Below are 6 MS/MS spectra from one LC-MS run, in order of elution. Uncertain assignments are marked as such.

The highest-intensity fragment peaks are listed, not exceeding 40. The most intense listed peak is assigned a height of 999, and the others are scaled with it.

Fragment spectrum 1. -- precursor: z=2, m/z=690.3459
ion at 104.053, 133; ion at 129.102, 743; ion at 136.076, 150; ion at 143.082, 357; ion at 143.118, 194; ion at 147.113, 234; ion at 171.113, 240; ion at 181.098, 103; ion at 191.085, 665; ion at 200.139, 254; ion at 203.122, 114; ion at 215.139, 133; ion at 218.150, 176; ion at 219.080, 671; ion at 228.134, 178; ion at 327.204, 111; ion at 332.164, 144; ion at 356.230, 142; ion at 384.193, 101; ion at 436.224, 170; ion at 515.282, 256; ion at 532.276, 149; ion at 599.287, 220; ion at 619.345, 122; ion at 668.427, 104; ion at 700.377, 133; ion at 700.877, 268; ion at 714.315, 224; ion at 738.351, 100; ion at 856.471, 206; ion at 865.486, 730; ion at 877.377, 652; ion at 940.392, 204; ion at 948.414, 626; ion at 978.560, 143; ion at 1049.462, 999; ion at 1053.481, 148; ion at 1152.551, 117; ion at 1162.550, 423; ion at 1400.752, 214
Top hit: unassigned

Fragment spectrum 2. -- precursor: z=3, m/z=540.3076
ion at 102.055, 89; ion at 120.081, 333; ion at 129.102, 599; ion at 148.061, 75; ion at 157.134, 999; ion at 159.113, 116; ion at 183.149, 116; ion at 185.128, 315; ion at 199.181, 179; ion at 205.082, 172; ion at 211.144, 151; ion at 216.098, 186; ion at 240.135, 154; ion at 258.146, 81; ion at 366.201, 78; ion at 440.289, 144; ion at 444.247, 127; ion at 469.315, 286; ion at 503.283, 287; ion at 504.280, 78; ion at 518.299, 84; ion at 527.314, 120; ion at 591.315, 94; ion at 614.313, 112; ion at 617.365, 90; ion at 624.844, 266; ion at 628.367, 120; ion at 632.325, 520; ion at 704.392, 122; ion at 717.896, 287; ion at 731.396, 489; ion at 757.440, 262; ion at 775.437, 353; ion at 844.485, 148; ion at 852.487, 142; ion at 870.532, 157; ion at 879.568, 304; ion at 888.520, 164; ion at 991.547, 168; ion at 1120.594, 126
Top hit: unknown

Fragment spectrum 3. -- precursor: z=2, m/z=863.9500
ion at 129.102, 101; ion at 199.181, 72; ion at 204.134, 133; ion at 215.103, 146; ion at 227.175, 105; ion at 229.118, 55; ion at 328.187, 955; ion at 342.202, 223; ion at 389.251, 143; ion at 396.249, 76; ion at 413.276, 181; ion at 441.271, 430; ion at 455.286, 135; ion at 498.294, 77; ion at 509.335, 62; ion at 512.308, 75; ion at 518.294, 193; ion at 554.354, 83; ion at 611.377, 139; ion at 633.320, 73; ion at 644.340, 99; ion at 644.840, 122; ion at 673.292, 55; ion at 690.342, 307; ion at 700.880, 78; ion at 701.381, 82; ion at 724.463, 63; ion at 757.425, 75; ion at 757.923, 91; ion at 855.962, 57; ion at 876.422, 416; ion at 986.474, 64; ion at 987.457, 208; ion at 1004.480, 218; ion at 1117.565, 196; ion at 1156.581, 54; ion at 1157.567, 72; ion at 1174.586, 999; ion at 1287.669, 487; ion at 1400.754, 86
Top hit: none found

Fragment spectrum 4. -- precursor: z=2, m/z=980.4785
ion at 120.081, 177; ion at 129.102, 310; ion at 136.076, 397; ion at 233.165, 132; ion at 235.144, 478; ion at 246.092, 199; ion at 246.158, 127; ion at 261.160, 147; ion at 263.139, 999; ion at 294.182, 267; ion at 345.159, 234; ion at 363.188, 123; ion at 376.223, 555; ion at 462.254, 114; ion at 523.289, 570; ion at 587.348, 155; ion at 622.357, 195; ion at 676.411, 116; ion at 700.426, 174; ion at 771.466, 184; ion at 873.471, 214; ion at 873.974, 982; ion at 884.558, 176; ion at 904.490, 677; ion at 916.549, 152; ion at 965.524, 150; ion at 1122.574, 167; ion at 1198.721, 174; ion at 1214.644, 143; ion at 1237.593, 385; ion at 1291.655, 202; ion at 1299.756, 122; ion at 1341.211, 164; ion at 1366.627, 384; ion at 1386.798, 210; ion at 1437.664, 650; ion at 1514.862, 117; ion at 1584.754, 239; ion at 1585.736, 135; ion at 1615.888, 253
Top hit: none found
Some peaks fit a peptide that may have been co-isolated: NMVTGASTSQVAIILIDAR, charge 2, m/z 980.53; its peaks: b(2) 246.092, y(2) 246.158, b(3) 345.159, y(5) 587.348, y(8) 884.558, y(11) 1198.721, y(12) 1299.756, y(13) 1386.798, y(15) 1514.862

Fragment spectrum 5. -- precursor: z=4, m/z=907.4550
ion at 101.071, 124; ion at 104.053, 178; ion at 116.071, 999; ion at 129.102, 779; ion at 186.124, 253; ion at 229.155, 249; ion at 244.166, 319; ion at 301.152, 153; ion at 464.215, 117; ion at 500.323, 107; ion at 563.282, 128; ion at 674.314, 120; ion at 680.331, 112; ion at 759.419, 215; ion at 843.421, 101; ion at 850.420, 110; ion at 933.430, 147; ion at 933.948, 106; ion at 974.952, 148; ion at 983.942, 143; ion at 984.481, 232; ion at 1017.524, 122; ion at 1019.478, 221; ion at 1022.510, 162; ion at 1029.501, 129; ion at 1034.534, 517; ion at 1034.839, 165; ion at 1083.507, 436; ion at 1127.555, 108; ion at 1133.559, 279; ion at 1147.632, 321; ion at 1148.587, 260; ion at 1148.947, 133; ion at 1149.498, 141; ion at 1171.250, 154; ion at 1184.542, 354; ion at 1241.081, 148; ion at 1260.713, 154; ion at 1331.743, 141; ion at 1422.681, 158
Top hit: unidentified

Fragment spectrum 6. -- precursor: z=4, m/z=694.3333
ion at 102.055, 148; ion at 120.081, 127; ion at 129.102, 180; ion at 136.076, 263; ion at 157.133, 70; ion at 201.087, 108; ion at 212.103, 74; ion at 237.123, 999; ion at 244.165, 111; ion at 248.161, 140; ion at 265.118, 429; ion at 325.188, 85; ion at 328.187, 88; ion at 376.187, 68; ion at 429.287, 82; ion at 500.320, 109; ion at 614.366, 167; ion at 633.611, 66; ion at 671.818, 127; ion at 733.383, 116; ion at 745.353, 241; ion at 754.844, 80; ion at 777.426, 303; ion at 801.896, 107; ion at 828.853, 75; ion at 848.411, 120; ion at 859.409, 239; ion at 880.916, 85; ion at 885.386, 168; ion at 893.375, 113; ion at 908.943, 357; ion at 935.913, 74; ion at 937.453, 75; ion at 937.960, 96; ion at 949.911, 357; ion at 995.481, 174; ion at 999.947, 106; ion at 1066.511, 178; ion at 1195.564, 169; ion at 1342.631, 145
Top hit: no reliable match
Some peaks fit a peptide that may have been co-isolated: TYVDLFFEAFDANKGDTK, charge 3, m/z 694.34; its peaks: y(2) 248.161, b(2) 265.118, y(7) 733.383, y(8) 848.411, y(9) 995.481, y(10) 1066.511, y(11) 1195.564, y(12) 1342.631

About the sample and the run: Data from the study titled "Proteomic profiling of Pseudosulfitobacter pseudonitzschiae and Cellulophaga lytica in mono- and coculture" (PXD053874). Organisms in this study: Cellulophaga lytica and Pseudosulfitobacter pseudonitzschiae. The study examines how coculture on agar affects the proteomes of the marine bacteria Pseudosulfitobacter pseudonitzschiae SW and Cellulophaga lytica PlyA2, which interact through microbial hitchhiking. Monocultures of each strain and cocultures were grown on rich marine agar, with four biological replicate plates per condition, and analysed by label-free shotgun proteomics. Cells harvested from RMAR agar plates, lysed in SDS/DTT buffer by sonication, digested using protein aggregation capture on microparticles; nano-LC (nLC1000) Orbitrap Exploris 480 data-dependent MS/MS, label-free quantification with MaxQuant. Conditions of this sample: material: cells from agar colonies; medium: RMAR agar (1.2% agar). Protein cleavage by trypsin. Precursors were fragmented using HCD; instrument: Orbitrap Exploris 480.